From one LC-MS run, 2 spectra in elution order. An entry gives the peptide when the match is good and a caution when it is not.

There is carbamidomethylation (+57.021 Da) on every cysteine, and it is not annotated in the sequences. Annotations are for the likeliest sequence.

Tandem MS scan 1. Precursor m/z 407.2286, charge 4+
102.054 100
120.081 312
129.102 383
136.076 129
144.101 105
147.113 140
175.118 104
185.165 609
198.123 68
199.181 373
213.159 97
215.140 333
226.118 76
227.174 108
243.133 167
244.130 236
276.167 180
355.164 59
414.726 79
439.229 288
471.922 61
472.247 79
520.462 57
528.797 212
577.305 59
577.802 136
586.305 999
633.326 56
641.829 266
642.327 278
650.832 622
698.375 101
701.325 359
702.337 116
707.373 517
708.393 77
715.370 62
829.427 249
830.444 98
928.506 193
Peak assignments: y1 (175.118), y2 (276.167), y3 (439.229), y4 (586.305), y5 (701.325), y6 (829.427), y7 (928.506), y8^2+ (528.797), y10^2+ (650.832), y11^2+ (707.373), y11^3+ (471.922), b2 (213.159), y9-H2O^2+ (577.305), y9-NH3^2+ (577.802), y10-H2O^2+ (641.829), y10-NH3^2+ (642.327), y11-H2O^2+ (698.375), a2 (185.165), int. IL-CO (199.181), int. LE-CO (215.140), int. IL (227.174), int. LE (243.133), int. DK (244.130), imm(E) (102.054), imm(F) (120.081), imm(Y) (136.076)
First choice: VILEDKVKN[+0.9840]FYTR (0.99)

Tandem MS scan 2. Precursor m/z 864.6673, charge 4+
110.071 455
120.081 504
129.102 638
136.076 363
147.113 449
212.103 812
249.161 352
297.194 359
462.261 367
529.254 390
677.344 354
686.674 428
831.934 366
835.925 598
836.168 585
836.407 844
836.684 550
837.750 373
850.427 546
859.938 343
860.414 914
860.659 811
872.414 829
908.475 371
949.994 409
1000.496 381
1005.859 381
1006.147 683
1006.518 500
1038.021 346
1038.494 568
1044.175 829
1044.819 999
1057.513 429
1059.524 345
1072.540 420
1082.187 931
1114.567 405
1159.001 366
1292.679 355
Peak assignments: y1 (147.113), y4 (462.261), y8 (872.414), y10 (1057.513), y10^2+ (529.254), y27^3+ (1044.175), b3 (212.103), y1-H2O (129.102), prec-H2O^4+ (859.938), imm(H) (110.071), imm(F) (120.081), imm(Y) (136.076)
First choice: GGPLDGTYRLIQFHFHWGSLDGQGSEHTVDK via the M+1 peak (0.45); or GGPLDGTYRLIQ[+0.9840]FHFHWGSLDGQGSEHTVDK (0.10)

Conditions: Source species: Homo sapiens. Proteolytic enzyme: trypsin. Method used for fragmentation: HCD.